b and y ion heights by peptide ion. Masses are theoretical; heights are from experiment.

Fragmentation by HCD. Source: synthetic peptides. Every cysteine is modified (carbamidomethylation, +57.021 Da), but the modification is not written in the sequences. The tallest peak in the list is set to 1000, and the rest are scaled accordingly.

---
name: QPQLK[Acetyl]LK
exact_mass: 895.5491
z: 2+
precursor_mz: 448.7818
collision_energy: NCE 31
mass: [768.50, 750.45, 671.45, 637.37, 543.39, 467.26, 430.30, 384.75, 260.20, 226.12, 147.11]
relInt: [50, 70, 450, 10, 670, 100, 1000, 140, 620, 90, 590]
label: ["y6", "b6", "y5", "b5", "y4", "b4", "y3", "y6(2+)", "y2", "b2", "y1"]

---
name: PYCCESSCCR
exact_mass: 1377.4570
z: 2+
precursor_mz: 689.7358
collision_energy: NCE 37
mass: [1281.41, 1118.35, 958.32, 798.29, 710.23, 669.24, 641.21, 582.21, 581.18, 559.68, 495.18, 421.15, 335.15, 261.12, 175.12]
relInt: [500, 1000, 700, 390, 10, 550, 10, 200, 20, 20, 90, 110, 70, 320, 120]
label: ["y9", "y8", "y7", "y6", "b5", "y5", "y9(2+)", "y4", "b4", "y8(2+)", "y3", "b3", "y2", "b2", "y1"]

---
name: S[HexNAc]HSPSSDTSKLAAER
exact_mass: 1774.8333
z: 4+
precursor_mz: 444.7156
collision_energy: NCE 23
mass: [1077.55, 687.41, 674.84, 631.32, 582.80, 559.32, 539.28, 495.91, 446.24, 444.21, 438.25, 387.73, 375.20, 344.21, 175.12]
relInt: [10, 20, 1000, 570, 20, 140, 10, 100, 90, 120, 150, 10, 40, 20, 30]
label: ["y10", "y6", "y13(2+)", "y12(2+)", "y11(2+)", "y5", "y10(2+)", "y14(3+)", "y4", "b11(3+)", "y8(2+)", "y7(2+)", "y3", "y6(2+)", "y1"]

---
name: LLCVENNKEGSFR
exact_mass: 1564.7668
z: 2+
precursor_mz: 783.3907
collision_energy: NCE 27
mass: [1339.61, 1179.58, 1080.51, 951.46, 837.42, 726.85, 723.38, 670.31, 595.28, 590.29, 466.24, 387.21, 227.18]
relInt: [188, 250, 438, 250, 125, 312, 125, 1000, 188, 62, 250, 375, 125]
label: ["y11", "y10", "y9", "y8", "y7", "y12(2+)", "y6", "y11(2+)", "y5", "y10(2+)", "y4", "b3", "b2"]

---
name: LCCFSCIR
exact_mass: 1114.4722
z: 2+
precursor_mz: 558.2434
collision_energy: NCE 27
mass: [1002.40, 842.36, 682.33, 535.27, 501.70, 448.23, 434.15, 421.69, 288.20, 274.12, 175.12]
relInt: [120, 1000, 330, 210, 430, 50, 70, 60, 20, 340, 50]
label: ["y7", "y6", "y5", "y4", "y7(2+)", "y3", "b3", "y6(2+)", "y2", "b2", "y1"]

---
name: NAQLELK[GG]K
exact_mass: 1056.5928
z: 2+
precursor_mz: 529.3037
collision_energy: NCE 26
mass: [943.56, 872.52, 744.46, 669.36, 631.38, 556.27, 502.33, 472.28, 436.76, 427.23, 389.25, 314.15, 186.09, 147.11]
relInt: [50, 430, 1000, 30, 600, 70, 280, 240, 180, 120, 190, 550, 320, 70]
label: ["y7", "y6", "y5", "b6", "y4", "b5", "y3", "y7(2+)", "y6(2+)", "b4", "y2", "b3", "b2", "y1"]

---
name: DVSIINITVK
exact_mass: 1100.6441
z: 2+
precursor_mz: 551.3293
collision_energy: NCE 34
mass: [887.56, 800.52, 687.44, 574.36, 460.31, 347.23, 302.13, 246.18, 215.10, 147.11]
relInt: [1000, 216, 865, 324, 108, 270, 243, 81, 567, 162]
label: ["y8", "y7", "y6", "y5", "y4", "y3", "b3", "y2", "b2", "y1"]

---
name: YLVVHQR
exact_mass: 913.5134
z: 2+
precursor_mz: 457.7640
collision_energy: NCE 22
mass: [751.46, 740.41, 638.37, 612.35, 539.30, 475.29, 440.24, 376.22, 319.69, 303.18, 277.15, 270.16, 175.12]
relInt: [60, 20, 1000, 50, 660, 50, 420, 500, 600, 110, 740, 40, 40]
label: ["y6", "b6", "y5", "b5", "y4", "b4", "y3", "b3", "y5(2+)", "y2", "b2", "y4(2+)", "y1"]

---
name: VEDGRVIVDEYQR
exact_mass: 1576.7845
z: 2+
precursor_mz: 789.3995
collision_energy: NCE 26
mass: [1403.68, 1275.62, 1112.56, 1021.53, 983.52, 922.46, 868.49, 809.38, 769.42, 710.31, 675.34, 656.34, 617.83, 595.28, 557.27, 466.24, 344.15, 303.18, 229.12, 175.12]
relInt: [40, 30, 80, 60, 330, 40, 30, 60, 30, 40, 320, 10, 1000, 420, 40, 110, 10, 10, 20, 100]
label: ["b12", "b11", "b10", "y8", "b9", "y7", "b8", "y6", "b7", "y5", "y11(2+)", "b6", "y10(2+)", "y4", "b5", "y3", "b3", "y2", "b2", "y1"]

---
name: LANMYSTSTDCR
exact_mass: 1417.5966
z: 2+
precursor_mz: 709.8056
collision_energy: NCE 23
mass: [1305.52, 1234.48, 1120.44, 1084.46, 989.40, 868.39, 826.34, 781.35, 739.30, 680.31, 653.26, 638.26, 617.74, 593.28, 560.72, 551.22, 450.18, 430.21, 335.15, 299.17, 185.13, 175.12]
relInt: [30, 140, 200, 40, 850, 20, 1000, 20, 280, 50, 70, 230, 270, 220, 20, 120, 70, 180, 160, 440, 130, 20]
label: ["y11", "y10", "y9", "b10", "y8", "b8", "y7", "b7", "y6", "b6", "y11(2+)", "y5", "y10(2+)", "b5", "y9(2+)", "y4", "y3", "b4", "y2", "b3", "b2", "y1"]